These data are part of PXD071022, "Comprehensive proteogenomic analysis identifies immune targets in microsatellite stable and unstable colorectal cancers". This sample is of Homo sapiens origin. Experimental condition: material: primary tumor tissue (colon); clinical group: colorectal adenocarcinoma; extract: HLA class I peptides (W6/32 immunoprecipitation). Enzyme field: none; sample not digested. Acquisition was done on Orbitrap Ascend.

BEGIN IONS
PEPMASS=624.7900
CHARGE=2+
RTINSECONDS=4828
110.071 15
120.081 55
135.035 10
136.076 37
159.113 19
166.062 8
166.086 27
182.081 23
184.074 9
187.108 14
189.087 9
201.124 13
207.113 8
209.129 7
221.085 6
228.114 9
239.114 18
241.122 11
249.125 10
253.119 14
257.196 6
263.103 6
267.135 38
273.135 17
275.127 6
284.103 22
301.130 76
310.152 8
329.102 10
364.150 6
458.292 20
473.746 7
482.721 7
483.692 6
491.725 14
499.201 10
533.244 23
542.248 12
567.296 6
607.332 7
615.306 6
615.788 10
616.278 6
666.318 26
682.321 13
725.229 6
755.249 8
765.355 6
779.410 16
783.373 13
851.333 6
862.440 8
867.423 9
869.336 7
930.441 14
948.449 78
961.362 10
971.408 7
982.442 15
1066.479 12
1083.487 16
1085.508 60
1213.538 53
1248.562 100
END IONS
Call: YHGKFSFDTF (0.99)
Modifications: none
Calculated mass: 1247.5611 Da
Error: +3.5 ppm
Share of listed intensity explained: 58%
Bond coverage: 5 of 9
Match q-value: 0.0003
From protein: Aldehyde dehydrogenase family 3 member B1 (ALDH3B1, P43353)
Position in protein: 413-422
Order taken from the database: G3-F7
Interpreted peaks: y1 +F (166.086), y2 +T (267.135), y8 (948.449), y9 +H (1085.508), b2 +YH (301.130), b7 (867.423), b8 +D (982.442), b8++ (491.725), b9 +T (1083.487), b9++ (542.248), y2-H2O (249.125), y3-H2O (364.150), y8-H2O (930.441), b5-H2O (615.306), b8-H2O++ (482.721), b9-H2O++ (533.244), a2 (273.135), parent-H2O++ (615.788), parent-NH3++ (616.278), parent (1248.562), internal FD (263.103), immonium H (110.071), immonium F (120.081), immonium Y (136.076)